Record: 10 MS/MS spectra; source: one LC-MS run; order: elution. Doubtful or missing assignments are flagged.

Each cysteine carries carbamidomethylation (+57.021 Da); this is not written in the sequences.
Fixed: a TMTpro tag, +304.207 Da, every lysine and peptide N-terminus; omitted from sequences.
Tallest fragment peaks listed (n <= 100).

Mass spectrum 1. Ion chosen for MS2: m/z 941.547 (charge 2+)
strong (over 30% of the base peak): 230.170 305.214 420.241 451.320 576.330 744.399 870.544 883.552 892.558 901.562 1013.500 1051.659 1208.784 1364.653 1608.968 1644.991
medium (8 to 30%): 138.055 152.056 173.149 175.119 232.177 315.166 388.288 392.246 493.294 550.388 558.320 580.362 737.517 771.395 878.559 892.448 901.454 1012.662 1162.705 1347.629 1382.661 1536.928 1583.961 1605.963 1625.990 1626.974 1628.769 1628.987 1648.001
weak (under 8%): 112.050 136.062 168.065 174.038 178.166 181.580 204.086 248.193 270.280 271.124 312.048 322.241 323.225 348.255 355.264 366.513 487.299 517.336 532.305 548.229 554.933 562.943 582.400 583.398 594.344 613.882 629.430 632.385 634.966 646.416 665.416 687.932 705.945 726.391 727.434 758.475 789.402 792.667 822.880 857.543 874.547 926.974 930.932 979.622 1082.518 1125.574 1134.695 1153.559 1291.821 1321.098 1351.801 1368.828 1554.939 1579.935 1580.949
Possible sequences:
1. STT(+79.97)PVKEK (99%)
Chemical formula: C62[13C]21H144N13[15N]6O26P
Taxon: Mus musculus
Observed mass: 1881.079 Da
Interpreted peaks: y(1) = 451.320 | y(2) = 580.362 | y(3) = 1012.662 | y(5) = 1208.784 | b(1) = 392.246 | b(2) = 493.294 | y(6)-98 = 1291.821 | y(6)-98(2+) = 646.416 | b(3)-98 = 576.330 | p-98(2+) = 892.558 | internal-PVK = 629.430 | internal-PVKE = 758.475 | cleaved tag = 305.214

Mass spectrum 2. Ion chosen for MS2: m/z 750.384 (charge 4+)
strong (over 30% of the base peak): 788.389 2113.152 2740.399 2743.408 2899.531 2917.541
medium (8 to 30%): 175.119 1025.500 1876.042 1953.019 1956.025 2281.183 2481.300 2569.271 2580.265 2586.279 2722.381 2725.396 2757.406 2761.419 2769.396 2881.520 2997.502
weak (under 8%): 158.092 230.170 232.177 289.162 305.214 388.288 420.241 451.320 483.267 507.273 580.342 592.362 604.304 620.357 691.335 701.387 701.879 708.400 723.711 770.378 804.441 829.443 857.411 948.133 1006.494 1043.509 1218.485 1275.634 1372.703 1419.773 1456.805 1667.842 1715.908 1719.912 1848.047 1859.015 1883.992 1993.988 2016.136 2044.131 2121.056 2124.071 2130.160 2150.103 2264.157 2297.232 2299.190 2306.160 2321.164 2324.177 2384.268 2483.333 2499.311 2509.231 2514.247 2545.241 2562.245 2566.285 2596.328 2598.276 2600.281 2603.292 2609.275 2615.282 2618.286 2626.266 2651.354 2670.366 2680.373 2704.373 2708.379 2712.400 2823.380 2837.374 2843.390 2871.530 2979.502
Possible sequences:
1. DSLPSGPREEAKPAS(+79.97)PSSVQDR (99%)
Chemical formula: C111[13C]14H207N32[15N]4O46P
Taxon: Mus musculus
Observed mass: 2997.507 Da
Interpreted peaks: y(1) = 175.119 | y(5) = 604.304 | y(6) = 691.335 | y(7) = 788.389 | b(1) = 420.241 | b(2) = 507.273 | b(3) = 620.357 | b(5) = 804.441 | b(10) = 1372.703 | b(12) = 1876.042 | b(14) = 2044.131 | y(1)-17 = 158.092 | y(7)-18 = 770.378 | y(8)-98 = 857.411 | y(10)-98 = 1025.500 | y(13)-98(2+) = 829.443 | y(19)-98 = 2281.183 | y(21)-98 = 2481.300 | y(21)-17 = 2562.245 | b(12)-17 = 1859.015 | b(15)-98 = 2113.152 | b(17)-98 = 2297.232 | b(18)-98 = 2384.268 | b(19)-98 = 2483.333 | a(3) = 592.362 | a(12) = 1848.047 | a(14) = 2016.136 | cleaved tag = 305.214

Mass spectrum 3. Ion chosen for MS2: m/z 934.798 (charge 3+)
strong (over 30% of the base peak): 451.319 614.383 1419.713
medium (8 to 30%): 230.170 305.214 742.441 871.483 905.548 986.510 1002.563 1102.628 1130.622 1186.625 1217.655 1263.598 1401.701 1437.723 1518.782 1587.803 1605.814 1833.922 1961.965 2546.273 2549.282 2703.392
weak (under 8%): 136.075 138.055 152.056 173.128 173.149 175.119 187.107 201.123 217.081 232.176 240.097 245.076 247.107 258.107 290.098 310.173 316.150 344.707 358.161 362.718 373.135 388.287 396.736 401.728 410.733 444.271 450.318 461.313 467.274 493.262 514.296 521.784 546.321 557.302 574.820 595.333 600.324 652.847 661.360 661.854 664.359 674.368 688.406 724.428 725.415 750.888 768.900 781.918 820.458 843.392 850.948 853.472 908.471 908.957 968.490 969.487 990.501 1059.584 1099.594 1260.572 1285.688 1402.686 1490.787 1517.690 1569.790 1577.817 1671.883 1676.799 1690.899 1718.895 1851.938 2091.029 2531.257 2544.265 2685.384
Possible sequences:
1. RTGSNISGAS(+79.97)SDVSLDEQYK (55%)
2. RTGSNIS(+79.97)GASSDVSLDEQYK (30%)
3. RTGSNISGASS(+79.97)DVSLDEQYK (15%)
Taxon: Mus musculus
Observed mass: 2801.372 Da
Interpreted peaks, taking the likeliest candidate: y(1) = 451.319 | y(2) = 614.383 | y(3) = 742.441 | y(4) = 871.483 | y(5) = 986.510 | y(6) = 1099.594 | y(7) = 1186.625 | y(8) = 1285.688 | b(1) = 461.313 | b(5) = 820.458 | b(5)(2+) = 410.733 | b(6)(2+) = 467.274 | b(9)(2+) = 574.820 | b(12) = 1517.690 | y(3)-18 = 724.428 | y(3)-17 = 725.415 | y(4)-18 = 853.472 | y(5)-17 = 969.487 | b(4)-18 = 688.406 | b(4)-18(2+) = 344.707 | b(5)-18(2+) = 401.728 | b(7)-18 = 1002.563 | b(8)-18 = 1059.584 | b(9)-18 = 1130.622 | b(10)-98 = 1217.655 | b(11)-98(2+) = 652.847 | b(12)-98 = 1419.713 | b(13)-98 = 1518.782 | b(14)-98 = 1605.814 | b(14)-18(2+) = 843.392 | b(15)-98 = 1718.895 | b(16)-98 = 1833.922 | b(18)-98 = 2091.029 | p(2+) = 1401.701 | internal-IS-28 = 173.128 | internal-VS = 187.107 | internal-IS = 201.123 | internal-DE-28 = 217.081 | internal-EQ-18 = 240.097 | internal-DE = 245.076 | internal-EQ = 258.107 | internal-SLD = 316.150 | internal-LDE = 358.161 | internal-DEQ = 373.135 | imm Y = 136.075 | cleaved tag = 305.214

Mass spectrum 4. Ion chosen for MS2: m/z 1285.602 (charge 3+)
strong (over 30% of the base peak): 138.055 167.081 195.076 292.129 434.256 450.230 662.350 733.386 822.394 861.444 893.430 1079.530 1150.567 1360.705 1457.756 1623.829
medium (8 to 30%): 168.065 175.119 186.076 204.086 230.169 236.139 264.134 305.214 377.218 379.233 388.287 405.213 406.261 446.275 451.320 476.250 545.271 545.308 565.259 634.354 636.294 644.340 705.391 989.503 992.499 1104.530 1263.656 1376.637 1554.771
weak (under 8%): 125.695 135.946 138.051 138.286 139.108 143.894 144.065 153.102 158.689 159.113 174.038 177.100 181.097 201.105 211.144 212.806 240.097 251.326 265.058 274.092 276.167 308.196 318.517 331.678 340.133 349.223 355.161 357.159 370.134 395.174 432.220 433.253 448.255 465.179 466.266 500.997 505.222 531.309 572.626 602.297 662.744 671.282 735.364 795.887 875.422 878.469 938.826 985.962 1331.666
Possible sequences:
1. EPMAQQDSGQNTSVQPMPS(+79.97)PPLASVASVADSSTR (98%)
Chemical formula: C150[13C]7H258N43[15N]2O61PS2
Taxon: Mus musculus
Observed mass: 3853.784 Da
Interpreted peaks: y(1) = 175.119 | y(2) = 276.167 | y(4) = 450.230 | y(5) = 565.259 | y(6) = 636.294 | y(7) = 735.364 | y(8) = 822.394 | y(9) = 893.430 | y(10) = 992.499 | y(11) = 1079.530 | y(12) = 1150.567 | y(13) = 1263.656 | y(14) = 1360.705 | y(15) = 1457.756 | b(1) = 434.256 | b(2) = 531.309 | b(3) = 662.350 | b(4) = 733.386 | b(5) = 861.444 | b(6) = 989.503 | b(7) = 1104.530 | b(10) = 1376.637 | y(4)-18 = 432.220 | y(9)-18 = 875.422 | y(17)-98 = 1623.829 | b(3)-18 = 644.340 | a(1) = 406.261 | a(3) = 634.354 | a(4) = 705.391 | internal-PL = 211.144 | internal-PS(+79.97) = 265.058 | internal-PPL = 308.196 | internal-QPM = 357.159 | internal-PPLA = 379.233 | internal-PPLAS = 466.266 | internal-PMAQQD = 671.282 | cleaved tag = 305.214

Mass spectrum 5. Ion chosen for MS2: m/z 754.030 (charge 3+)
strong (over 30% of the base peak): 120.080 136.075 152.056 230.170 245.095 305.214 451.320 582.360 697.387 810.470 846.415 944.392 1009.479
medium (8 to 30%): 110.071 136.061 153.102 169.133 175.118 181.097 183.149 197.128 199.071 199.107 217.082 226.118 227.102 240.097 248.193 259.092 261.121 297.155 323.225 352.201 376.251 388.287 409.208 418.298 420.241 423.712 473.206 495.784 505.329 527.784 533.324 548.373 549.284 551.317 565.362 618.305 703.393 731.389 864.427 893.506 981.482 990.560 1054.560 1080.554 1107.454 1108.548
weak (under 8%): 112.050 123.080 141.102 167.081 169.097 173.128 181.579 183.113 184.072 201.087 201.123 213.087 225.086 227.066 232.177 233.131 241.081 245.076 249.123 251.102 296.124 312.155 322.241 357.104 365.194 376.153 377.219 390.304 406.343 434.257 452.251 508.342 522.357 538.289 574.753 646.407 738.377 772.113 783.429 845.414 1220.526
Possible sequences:
1. DES(+79.97)IDYVPM(+15.99)LDMK (99%)
Chemical formula: C83[13C]14H157N16[15N]4O34PS2
Taxon: Mus musculus
Observed mass: 2259.068 Da
Interpreted peaks: y(1) = 451.320 | y(2) = 582.360 | y(3) = 697.387 | y(4) = 810.470 | y(6) = 1054.560 | y(6)(2+) = 527.784 | b(1) = 420.241 | b(2) = 549.284 | b(5) = 944.392 | b(6) = 1107.454 | y(5)-64 = 893.506 | y(6)-64 = 990.560 | y(6)-64(2+) = 495.784 | b(3)-98 = 618.305 | b(4)-98 = 731.389 | b(5)-98 = 846.415 | b(6)-98 = 1009.479 | b(7)-98 = 1108.548 | internal-M(+15.99)LD = 376.153 | internal-PM(+15.99)LD = 473.206 | imm Y = 136.075 | cleaved tag = 305.214

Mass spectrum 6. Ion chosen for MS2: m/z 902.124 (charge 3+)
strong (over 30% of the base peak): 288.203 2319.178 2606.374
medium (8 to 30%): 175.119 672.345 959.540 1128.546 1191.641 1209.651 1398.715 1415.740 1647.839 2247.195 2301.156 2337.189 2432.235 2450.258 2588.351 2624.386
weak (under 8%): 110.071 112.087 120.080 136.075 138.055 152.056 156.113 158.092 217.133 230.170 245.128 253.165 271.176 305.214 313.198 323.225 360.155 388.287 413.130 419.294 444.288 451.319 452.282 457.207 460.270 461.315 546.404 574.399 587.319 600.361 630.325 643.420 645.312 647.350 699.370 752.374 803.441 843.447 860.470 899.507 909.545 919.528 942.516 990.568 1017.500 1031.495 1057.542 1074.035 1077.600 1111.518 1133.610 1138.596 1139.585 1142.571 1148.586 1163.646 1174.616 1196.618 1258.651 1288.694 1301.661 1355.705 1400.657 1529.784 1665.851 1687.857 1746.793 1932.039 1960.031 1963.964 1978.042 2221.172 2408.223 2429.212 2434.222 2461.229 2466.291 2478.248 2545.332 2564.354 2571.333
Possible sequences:
1. RLS(+79.97)FEASNPPFDVGRPFDLR (99%)
Chemical formula: C113[13C]7H184N31[15N]2O36P
Taxon: Mus musculus
Observed mass: 2703.350 Da
Interpreted peaks: y(1) = 175.119 | y(2) = 288.203 | y(5) = 647.350 | y(7) = 860.470 | y(8) = 959.540 | y(12) = 1415.740 | y(13) = 1529.784 | y(15) = 1687.857 | y(17) = 1963.964 | b(1) = 461.315 | b(2) = 574.399 | b(5) = 1017.500 | b(8)(2+) = 645.312 | y(1)-17 = 158.092 | y(2)-17 = 271.176 | y(5)-17 = 630.325 | y(7)-17 = 843.447 | y(8)-17 = 942.516 | y(9)-17 = 1057.542 | y(11)-17 = 1301.661 | y(12)-17 = 1398.715 | y(12)-18(2+) = 699.370 | b(3)-98 = 643.420 | b(5)-98 = 919.528 | b(5)-98(2+) = 460.270 | b(6)-98 = 990.568 | b(7)-98 = 1077.600 | b(8)-98 = 1191.641 | b(9)-98 = 1288.694 | b(12)-98 = 1647.839 | b(15)-98 = 1960.031 | b(17)-18(2+) = 1142.571 | b(18)-98 = 2319.178 | a(2) = 546.404 | internal-PF-28 = 217.133 | internal-PF = 245.128 | internal-VGR = 313.198 | internal-PFD = 360.155 | internal-PPFD = 457.207 | internal-PFDVGR = 672.345 | imm R-17 = 112.087 | imm F = 120.080 | cleaved tag = 305.214

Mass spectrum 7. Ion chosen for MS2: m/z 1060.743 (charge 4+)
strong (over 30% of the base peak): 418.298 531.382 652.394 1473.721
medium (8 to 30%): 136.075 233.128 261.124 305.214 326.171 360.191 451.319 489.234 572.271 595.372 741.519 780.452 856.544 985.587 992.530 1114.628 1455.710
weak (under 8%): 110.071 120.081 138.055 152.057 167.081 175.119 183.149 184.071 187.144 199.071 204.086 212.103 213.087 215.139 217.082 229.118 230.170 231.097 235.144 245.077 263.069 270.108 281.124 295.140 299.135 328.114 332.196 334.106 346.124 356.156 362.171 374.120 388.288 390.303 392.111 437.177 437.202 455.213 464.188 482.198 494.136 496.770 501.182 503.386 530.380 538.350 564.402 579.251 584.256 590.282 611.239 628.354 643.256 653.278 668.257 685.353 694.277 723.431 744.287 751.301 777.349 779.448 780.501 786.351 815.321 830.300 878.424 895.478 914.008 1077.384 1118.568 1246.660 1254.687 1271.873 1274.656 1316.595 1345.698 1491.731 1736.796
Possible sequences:
1. LIPLDEECAM(+15.99)DETPYVETLEPGGSGGS(+79.97)PDGAGGSK (80%)
2. LIPLDEECAM(+15.99)DETPYVETLEPGGS(+79.97)GGSPDGAGGSK (10%)
Taxon: Mus musculus
Observed mass: 4238.943 Da
Interpreted peaks, taking the likeliest candidate: y(1) = 451.319 | y(2) = 538.350 | y(3) = 595.372 | y(4) = 652.394 | y(5) = 723.431 | y(6) = 780.452 | y(7) = 895.478 | y(8) = 992.530 | y(8)(2+) = 496.770 | y(15)(2+) = 786.351 | b(1) = 418.298 | b(2) = 531.382 | b(4) = 741.519 | b(5) = 856.544 | b(6) = 985.587 | b(7) = 1114.628 | b(8) = 1274.656 | b(9) = 1345.698 | b(12) = 1736.796 | y(10)-98 = 1118.568 | y(15)-98 = 1473.721 | y(15)-18(2+) = 777.349 | a(1) = 390.303 | a(2) = 503.386 | a(8) = 1246.660 | internal-TL-28 = 187.144 | internal-PGG = 212.103 | internal-PD = 213.087 | internal-TL = 215.139 | internal-DE-28 = 217.082 | internal-LD = 229.118 | internal-ET = 231.097 | internal-PY-28 = 233.128 | internal-DE = 245.077 | internal-PY = 261.124 | internal-M(+15.99)D = 263.069 | internal-PDG = 270.108 | internal-PGGS = 299.135 | internal-PLD = 326.171 | internal-DET-18 = 328.114 | internal-AM(+15.99)D = 334.106 | internal-DET = 346.124 | internal-PGGSG = 356.156 | internal-PYV = 360.191 | internal-TPY = 362.171 | internal-DEE = 374.120 | internal-M(+15.99)DE = 392.111 | internal-PLDE = 455.213 | internal-PYVE = 489.234 | internal-CAM(+15.99)D = 494.136 | internal-PLDEE = 584.256 | internal-PYVET = 590.282 | internal-PLDEEC = 744.287 | imm Y = 136.075 | cleaved tag = 305.214

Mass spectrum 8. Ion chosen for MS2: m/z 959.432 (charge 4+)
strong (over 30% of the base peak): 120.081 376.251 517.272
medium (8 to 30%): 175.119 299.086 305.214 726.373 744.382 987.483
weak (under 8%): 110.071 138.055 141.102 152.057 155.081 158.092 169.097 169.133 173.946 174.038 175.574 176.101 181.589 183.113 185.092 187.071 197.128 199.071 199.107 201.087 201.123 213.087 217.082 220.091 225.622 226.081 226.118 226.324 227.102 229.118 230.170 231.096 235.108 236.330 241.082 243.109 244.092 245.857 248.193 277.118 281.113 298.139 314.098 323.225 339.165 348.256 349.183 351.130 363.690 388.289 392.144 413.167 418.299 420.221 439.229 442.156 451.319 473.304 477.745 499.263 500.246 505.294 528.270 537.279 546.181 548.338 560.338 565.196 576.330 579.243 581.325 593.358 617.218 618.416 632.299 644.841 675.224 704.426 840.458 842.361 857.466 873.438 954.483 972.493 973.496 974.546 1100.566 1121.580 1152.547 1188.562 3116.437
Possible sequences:
1. APSS(+79.97)DLDTDAEGDDFELLDQSELNQLDPASSR (85%)
Chemical formula: C150[13C]7H246N39[15N]2O68P
Taxon: Mus musculus
Observed mass: 3833.699 Da
Interpreted peaks: y(1) = 175.119 | y(3) = 349.183 | y(4) = 420.221 | y(5) = 517.272 | y(6) = 632.299 | y(8) = 873.438 | y(9) = 987.483 | y(10) = 1100.566 | b(1) = 376.251 | b(2) = 473.304 | b(3) = 560.338 | b(5) = 842.361 | y(1)-17 = 158.092 | y(5)-18 = 499.263 | y(5)-17 = 500.246 | b(5)-98 = 744.382 | b(6)-98 = 857.466 | b(7)-98 = 972.493 | b(9)-98 = 1188.562 | a(1) = 348.256 | internal-PA-28 = 141.102 | internal-PA = 169.097 | internal-PS = 185.092 | internal-DA = 187.071 | internal-DT-18 = 199.071 | internal-AE = 201.087 | internal-DL-28 = 201.123 | internal-DP = 213.087 | internal-DT = 217.082 | internal-DL = 229.118 | internal-NQ = 243.109 | internal-DQ = 244.092 | internal-FE = 277.118 | internal-DFE = 392.144 | imm F = 120.081 | cleaved tag = 305.214 | b(7)-98 isotope = 973.496

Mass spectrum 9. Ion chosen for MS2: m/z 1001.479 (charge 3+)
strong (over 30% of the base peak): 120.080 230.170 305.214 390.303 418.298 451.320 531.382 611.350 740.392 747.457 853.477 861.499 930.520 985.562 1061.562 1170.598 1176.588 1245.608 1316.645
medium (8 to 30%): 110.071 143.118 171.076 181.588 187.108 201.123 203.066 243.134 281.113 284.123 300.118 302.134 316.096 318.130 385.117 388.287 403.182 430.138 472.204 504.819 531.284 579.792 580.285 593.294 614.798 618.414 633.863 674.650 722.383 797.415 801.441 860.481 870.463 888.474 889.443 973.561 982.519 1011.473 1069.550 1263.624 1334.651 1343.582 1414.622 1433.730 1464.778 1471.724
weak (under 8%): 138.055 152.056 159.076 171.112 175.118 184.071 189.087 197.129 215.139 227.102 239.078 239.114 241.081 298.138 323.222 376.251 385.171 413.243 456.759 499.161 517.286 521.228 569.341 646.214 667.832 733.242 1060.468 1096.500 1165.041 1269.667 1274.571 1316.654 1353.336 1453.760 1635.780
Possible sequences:
1. IISENS(+79.97)MDSAVSDVTSELECK (99%)
Chemical formula: C109[13C]14H207N26[15N]4O49PS2
Taxon: Mus musculus
Observed mass: 3001.415 Da
Interpreted peaks: y(1) = 451.320 | y(2) = 611.350 | y(3) = 740.392 | y(4) = 853.477 | y(5) = 982.519 | y(6) = 1069.550 | y(7) = 1170.598 | y(8) = 1269.667 | y(10) = 1471.724 | b(1) = 418.298 | b(2) = 531.382 | b(3) = 618.414 | b(4) = 747.457 | b(5) = 861.499 | b(8) = 1274.571 | y(3)-18 = 722.383 | b(6)-98 = 930.520 | b(6)-17 = 1011.473 | b(7)-98 = 1061.562 | b(8)-98 = 1176.588 | b(9)-98 = 1263.624 | b(9)-18 = 1343.582 | b(10)-98 = 1334.651 | b(10)-18 = 1414.622 | b(11)-98 = 1433.730 | b(13)-98 = 1635.780 | a(1) = 390.303 | internal-AV-28 = 143.118 | internal-SA = 159.076 | internal-TS-18 = 171.076 | internal-AV = 171.112 | internal-VS = 187.108 | internal-TS = 189.087 | internal-IS = 201.123 | internal-DS = 203.066 | internal-EL-28 = 215.139 | internal-EL = 243.134 | internal-VSD-18 = 284.123 | internal-TSE-18 = 300.118 | internal-VSD = 302.134 | internal-TSE = 318.130 | internal-SDVT = 403.182 | cleaved tag = 305.214

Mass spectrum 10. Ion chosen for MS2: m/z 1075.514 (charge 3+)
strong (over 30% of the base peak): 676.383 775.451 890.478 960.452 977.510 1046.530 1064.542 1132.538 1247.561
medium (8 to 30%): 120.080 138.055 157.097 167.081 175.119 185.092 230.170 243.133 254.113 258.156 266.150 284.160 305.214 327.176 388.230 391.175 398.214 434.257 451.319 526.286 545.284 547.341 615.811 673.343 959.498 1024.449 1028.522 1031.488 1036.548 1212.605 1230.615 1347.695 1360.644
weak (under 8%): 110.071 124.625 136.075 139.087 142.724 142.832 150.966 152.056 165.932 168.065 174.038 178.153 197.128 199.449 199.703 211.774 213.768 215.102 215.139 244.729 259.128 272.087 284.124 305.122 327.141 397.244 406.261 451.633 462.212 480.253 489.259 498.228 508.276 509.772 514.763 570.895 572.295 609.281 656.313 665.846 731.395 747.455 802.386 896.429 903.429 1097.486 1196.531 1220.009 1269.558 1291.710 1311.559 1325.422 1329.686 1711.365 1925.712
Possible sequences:
1. EIEVDSSPSVLEILDTAGTEQFAS(+79.97)M(+15.99)R (99%)
Chemical formula: C128[13C]7H220N31[15N]2O53PS
Observed mass: 3223.520 Da
Interpreted peaks: y(1) = 175.119 | b(1) = 434.257 | b(2) = 547.341 | b(3) = 676.383 | b(4) = 775.451 | b(5) = 890.478 | b(6) = 977.510 | b(7) = 1064.542 | b(10) = 1347.695 | y(2)-64 = 258.156 | y(3)-98 = 391.175 | y(4)-98 = 462.212 | y(4)-17(2+) = 272.087 | y(5)-98 = 609.281 | y(9)-98 = 1024.449 | y(11)-98 = 1196.531 | y(12)-98 = 1311.559 | b(6)-18 = 959.498 | b(7)-18 = 1046.530 | b(9)-18 = 1230.615 | b(10)-18 = 1329.686 | a(1) = 406.261 | a(4) = 747.455 | a(7) = 1036.548 | internal-SP-28 = 157.097 | internal-SP-18 = 167.081 | internal-SP = 185.092 | internal-VD = 215.102 | internal-IE-28 = 215.139 | internal-IE = 243.133 | internal-PSV-18 = 266.150 | internal-PSV = 284.160 | internal-PSVL = 397.244 | internal-PSVLE = 526.286 | imm F = 120.080 | cleaved tag = 305.214

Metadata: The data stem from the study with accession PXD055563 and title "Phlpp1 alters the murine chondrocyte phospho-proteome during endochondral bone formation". The biological source of the sample is Mus musculus. Recorded for this sample: material: chondrocytes; extract: phosphopeptide enriched (Fe-NTA); fraction: 03. Protein digestion was performed with trypsin. MS/MS acquired on Orbitrap Fusion Lumos.